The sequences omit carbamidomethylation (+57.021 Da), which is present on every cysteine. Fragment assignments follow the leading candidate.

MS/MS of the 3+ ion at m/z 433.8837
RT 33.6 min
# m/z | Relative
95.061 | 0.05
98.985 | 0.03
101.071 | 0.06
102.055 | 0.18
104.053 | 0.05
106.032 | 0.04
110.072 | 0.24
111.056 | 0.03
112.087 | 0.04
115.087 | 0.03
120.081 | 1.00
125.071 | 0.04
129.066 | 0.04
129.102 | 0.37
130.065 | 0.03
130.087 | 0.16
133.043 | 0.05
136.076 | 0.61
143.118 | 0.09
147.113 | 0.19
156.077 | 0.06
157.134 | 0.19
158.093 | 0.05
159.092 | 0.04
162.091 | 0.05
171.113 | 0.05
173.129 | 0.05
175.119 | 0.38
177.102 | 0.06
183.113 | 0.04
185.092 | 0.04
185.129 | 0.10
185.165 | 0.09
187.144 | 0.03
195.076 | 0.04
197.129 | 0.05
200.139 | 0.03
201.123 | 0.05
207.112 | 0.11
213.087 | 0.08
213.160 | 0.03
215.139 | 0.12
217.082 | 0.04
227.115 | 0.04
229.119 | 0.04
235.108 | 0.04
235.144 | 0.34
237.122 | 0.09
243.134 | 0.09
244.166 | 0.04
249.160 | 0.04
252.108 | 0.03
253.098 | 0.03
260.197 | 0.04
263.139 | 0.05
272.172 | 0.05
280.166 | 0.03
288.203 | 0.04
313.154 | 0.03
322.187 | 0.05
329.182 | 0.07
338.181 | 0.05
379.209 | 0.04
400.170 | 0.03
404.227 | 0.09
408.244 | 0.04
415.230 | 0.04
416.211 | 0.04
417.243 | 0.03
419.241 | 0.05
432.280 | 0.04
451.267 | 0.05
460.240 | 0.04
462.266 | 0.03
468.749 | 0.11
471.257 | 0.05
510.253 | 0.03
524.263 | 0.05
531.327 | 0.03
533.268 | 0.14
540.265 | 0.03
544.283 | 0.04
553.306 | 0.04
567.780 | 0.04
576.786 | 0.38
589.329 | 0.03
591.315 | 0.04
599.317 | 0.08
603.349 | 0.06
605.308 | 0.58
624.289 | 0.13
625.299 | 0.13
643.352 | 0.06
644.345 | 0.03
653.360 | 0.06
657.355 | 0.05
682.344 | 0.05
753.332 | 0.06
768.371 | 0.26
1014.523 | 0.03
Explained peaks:
- 175.119: y1 +R
- 404.227: y6^2
- 468.749: y7^2 +E
- 533.268: y8^2 +E
- 576.786: y9^2 +S
- 235.108: b2 +FS
- 158.093: y1-NH3
- 544.283: y4-NH3
- 643.352: y5-NH3
- 460.240: y7-NH3^2
- 524.263: y8-H2O^2
- 567.780: y9-H2O^2
- 207.112: a2
- 102.055: imm. E
- 112.087: imm. R-NH3
- 120.081: imm. F
Proposed peptide: FSEEFVETRR, almost certain
Modified residues: none
Theoretical neutral mass: 1298.6255 Da
Precursor mass error: +2.9 ppm
Share of listed intensity explained: 29%
Backbone bonds with an ion: 5 of 9
Measured neutral mass: 1298.629 Da

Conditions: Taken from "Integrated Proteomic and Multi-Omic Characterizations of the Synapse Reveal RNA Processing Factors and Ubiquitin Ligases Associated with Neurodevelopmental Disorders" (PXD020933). Species in the dataset: Homo sapiens and Mus musculus. The study maps the composition of the excitatory synapse by proteomics of postsynaptic density (PSD) preparations from human iPSC-derived induced neurons and third-trimester fetal human cortex. It also maps the interactors of the neurodevelopmental disorder proteins CUL3 and DDX3X by immunoprecipitation from adult mouse cortex, with IgG as control. Proteolysis was carried out with trypsin. Fragmentation was carried out by HCD, with Q Exactive as the instrument.